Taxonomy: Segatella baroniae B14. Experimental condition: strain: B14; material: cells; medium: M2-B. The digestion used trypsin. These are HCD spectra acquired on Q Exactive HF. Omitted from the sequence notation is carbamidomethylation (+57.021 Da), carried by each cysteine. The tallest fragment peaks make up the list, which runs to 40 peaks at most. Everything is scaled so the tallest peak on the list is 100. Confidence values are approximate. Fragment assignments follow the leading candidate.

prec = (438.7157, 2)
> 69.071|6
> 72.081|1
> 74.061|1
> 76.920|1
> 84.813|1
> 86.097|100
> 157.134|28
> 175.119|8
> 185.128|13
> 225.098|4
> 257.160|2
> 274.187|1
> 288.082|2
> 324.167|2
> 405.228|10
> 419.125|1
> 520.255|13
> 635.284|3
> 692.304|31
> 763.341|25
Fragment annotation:
175.119 → y1+ +R
274.187 → y2+ +V
405.228 → y3+ +M
520.255 → y4+ +D
635.284 → y5+ +D
692.304 → y6+ +G
763.341 → y7+ +A
185.128 → b2+ +IA
257.160 → y2-NH3+
157.134 → a2+
288.082 → internal GDD
419.125 → internal GDDM
72.081 → imm. V
86.097 → imm. L/I
First choice: IAGDDMVR
Certainty: 0.99
Modified residues: none; Elemental formula: C35H61N11O13S; Monoisotopic mass: 875.4171 Da; Error: -0.3 ppm; Bond coverage: 7 of 7; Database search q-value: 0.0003; From protein: Uridine phosphorylase (udp, D8DYI9); Organism: Segatella baroniae; Neutral mass: 875.417 Da